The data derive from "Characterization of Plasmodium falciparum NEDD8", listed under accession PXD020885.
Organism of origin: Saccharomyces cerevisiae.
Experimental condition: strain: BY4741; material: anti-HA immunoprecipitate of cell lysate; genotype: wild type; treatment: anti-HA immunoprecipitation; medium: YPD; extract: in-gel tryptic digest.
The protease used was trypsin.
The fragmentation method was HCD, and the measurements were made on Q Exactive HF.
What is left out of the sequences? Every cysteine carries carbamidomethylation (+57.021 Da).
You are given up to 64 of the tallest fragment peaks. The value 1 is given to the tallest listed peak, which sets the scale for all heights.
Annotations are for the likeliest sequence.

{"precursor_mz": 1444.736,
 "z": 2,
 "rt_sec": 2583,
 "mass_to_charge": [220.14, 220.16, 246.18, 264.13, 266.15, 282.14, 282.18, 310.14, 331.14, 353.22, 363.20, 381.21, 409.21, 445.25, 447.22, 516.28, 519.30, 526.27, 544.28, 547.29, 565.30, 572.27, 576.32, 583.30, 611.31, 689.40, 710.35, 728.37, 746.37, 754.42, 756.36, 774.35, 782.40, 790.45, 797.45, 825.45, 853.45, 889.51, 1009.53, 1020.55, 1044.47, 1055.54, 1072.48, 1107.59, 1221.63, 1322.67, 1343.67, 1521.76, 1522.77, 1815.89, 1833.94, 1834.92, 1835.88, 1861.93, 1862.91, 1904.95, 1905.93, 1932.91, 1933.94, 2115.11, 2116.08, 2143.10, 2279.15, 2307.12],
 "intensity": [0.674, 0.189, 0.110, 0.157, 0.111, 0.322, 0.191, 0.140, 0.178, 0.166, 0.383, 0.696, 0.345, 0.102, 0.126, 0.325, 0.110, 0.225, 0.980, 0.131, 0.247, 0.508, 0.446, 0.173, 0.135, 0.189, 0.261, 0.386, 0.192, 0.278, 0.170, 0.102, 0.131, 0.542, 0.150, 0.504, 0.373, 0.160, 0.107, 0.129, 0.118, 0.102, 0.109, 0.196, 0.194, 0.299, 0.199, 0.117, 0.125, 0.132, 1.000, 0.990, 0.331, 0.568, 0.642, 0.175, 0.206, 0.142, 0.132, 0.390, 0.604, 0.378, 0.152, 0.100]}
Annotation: -
Match: unidentified
Measured neutral mass: 2887.457 Da